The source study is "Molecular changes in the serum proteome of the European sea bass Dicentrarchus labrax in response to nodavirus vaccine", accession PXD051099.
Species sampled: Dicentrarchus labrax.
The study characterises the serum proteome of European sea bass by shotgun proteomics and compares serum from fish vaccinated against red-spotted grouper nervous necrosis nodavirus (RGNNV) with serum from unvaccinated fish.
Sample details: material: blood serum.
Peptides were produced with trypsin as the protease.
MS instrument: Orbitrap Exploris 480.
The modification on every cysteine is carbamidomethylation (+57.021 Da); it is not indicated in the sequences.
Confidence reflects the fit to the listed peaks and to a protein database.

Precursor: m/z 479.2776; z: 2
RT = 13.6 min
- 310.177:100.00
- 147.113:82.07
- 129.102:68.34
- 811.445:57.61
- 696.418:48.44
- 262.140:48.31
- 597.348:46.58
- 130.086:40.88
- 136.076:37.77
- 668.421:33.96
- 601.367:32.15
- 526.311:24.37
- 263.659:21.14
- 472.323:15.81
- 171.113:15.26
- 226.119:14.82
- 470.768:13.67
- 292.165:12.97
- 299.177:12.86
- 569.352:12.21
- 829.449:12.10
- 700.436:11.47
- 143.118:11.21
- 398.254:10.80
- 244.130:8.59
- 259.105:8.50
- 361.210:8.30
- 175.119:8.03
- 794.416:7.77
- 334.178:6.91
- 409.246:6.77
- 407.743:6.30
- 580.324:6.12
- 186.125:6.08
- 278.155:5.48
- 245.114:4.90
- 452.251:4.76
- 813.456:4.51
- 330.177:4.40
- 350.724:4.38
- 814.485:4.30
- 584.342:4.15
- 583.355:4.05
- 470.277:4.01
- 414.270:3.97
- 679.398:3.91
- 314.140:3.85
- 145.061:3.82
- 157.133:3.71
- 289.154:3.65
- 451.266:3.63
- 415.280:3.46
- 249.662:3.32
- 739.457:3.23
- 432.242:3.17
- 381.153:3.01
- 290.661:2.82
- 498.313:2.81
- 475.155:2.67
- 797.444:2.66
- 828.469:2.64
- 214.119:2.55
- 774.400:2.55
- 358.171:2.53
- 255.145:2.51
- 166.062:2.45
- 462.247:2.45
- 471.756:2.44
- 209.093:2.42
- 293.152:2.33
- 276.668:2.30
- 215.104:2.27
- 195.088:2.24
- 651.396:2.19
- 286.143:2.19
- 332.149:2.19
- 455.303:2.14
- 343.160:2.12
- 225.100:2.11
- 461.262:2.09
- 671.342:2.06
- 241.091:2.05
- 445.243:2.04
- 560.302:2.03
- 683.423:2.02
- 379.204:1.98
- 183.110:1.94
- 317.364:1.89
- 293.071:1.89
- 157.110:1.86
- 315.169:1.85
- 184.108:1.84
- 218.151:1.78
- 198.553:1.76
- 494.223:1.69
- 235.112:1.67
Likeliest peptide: RIQQAVDK
Confidence: very high, 99%
Lower-ranked matches: none close
PTMs: none; Elemental formula: C40H72N14O13; Share of listed intensity explained: 59%; Bond coverage: 5 of 7; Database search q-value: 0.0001; Measured neutral mass: 956.541 Da
Fragment ions: 129.102 y1-18; 130.086 y1-17; 143.118 int. AV-28; 147.113 y1; 171.113 int. AV; 215.104 int. VD; 244.130 y2-18; 245.114 y2-17; 255.145 b4-17(2+); 262.140 y2; 263.659 b4(2+); 286.143 int. AVD; 290.661 b5-17(2+); 299.177 b5(2+); 361.210 y3; 398.254 b3; 432.242 y4; 470.277 prec-18(2+); 470.768 prec-17(2+); 498.313 a4; 526.311 b4; 560.302 y5; 569.352 a5; 580.324 b5-17; 597.348 b5; 668.421 a6; 671.342 y6-17; 679.398 b6-17; 696.418 b6; 794.416 b7-17; 811.445 b7